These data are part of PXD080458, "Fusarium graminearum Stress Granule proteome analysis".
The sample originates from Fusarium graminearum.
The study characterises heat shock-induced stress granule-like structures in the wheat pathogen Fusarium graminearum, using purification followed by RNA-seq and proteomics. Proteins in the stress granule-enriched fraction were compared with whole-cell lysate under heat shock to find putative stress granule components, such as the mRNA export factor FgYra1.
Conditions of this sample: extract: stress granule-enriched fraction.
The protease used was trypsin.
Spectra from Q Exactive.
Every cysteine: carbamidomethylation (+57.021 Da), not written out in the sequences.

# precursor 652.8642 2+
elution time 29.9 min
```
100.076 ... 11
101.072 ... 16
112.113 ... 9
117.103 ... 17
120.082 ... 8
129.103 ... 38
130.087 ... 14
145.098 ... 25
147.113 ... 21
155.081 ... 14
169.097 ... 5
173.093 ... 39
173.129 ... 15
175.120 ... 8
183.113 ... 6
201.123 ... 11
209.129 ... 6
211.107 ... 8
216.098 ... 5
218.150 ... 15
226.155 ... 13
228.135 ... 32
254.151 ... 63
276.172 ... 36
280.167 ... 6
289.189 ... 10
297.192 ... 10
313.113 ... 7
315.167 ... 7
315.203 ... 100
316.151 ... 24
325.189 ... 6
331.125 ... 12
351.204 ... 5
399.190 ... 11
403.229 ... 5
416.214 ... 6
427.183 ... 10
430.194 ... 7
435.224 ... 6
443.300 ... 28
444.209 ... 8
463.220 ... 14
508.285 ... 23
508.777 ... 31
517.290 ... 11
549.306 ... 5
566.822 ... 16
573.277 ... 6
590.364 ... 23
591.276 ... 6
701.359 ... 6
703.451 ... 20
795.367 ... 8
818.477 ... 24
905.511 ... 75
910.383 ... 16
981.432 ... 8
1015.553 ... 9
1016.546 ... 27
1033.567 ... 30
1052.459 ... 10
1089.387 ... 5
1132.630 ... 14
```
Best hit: ATVQSDIFKPAK - almost certain, 99%
Mods: none; Elemental formula: C59H97N15O18; Theoretical neutral mass: 1303.7136 Da; Matched intensity: 81%; Cleavages seen: 10 of 11; From protein: Isocitrate dehydrogenase [NAD] subunit 1, mitochondrial (FUG_LOCUS18700, A0A2H3GY98); Protein positions: 28-39; Cleavage: one end was not made by the enzyme
Peaks accounted for: 101.07 -> imm. Q; 120.08 -> imm. F; 129.10 -> y1-18; 130.09 -> y1-17; 145.10 -> a2; 147.11 -> y1; 155.08 -> b2-18; 169.10 -> PA internal; 173.09 -> b2; 201.12 -> y2-17; 216.10 -> QS internal; 218.15 -> y2; 226.16 -> KP internal; 228.14 -> VQ internal; 254.15 -> b3-18; 276.17 -> FK internal; 297.19 -> y3-18; 313.11 -> QSD-18 internal; 315.17 -> VQS internal; 315.20 -> y3; 316.15 -> SDI internal; 331.13 -> QSD internal; 416.21 -> TVQS internal; 430.19 -> VQSD internal; 443.30 -> y4; 444.21 -> QSDI internal; 463.22 -> SDIF internal; 508.29 -> y9-18^2; 508.78 -> y9-17^2; 517.29 -> y9^2; 566.82 -> y10^2; 590.36 -> y5; 703.45 -> y6; 818.48 -> y7; 905.51 -> y8; 1015.55 -> y9-18; 1016.55 -> y9-17; 1033.57 -> y9; 1132.63 -> y10